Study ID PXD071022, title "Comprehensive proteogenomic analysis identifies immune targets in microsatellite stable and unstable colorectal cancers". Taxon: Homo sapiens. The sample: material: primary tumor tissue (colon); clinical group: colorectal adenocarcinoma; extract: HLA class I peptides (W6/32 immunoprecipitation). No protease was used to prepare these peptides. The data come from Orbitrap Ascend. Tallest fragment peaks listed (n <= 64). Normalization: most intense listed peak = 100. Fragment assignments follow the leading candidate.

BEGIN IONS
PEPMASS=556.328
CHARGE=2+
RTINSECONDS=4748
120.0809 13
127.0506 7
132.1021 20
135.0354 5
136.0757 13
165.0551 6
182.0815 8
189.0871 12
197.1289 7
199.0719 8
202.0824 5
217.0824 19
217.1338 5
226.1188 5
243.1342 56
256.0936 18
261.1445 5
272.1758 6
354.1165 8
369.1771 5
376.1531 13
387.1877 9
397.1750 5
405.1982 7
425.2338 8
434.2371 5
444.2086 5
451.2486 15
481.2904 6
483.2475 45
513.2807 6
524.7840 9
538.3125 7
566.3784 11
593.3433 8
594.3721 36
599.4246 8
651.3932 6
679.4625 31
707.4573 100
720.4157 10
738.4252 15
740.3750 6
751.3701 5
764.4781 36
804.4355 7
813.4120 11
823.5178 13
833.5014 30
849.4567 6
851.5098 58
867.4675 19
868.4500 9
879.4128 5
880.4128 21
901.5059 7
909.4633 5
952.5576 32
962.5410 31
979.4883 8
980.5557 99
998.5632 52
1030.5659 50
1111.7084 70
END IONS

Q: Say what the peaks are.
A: y_1 at 132.1021; internal SE-CO at 189.0871; internal SE-H2O at 199.0719; internal SE at 217.0824; y_2-H2O at 243.1342; y_2 at 261.1445; y_4-H2O at 387.1877; y_4 at 405.1982; b_4 at 481.2904; a_5 at 566.3784; b_5 at 594.3721; internal PRNLIG at 651.3932; a_6 at 679.4625; b_6 at 707.4573; b_7 at 764.4781; a_8 at 823.5178; b_8-H2O at 833.5014; b_8 at 851.5098; y_8 at 901.5059; a_9 at 952.5576; b_9-H2O at 962.5410; b_9 at 980.5557; y_9 at 998.5632

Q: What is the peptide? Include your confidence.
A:
- IPRNLIGSEL | near certain

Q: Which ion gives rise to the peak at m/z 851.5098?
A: At m/z 851.5098 the ion is b_8, which denotes the first 8 residues (IPRNLIGS), charge 1+.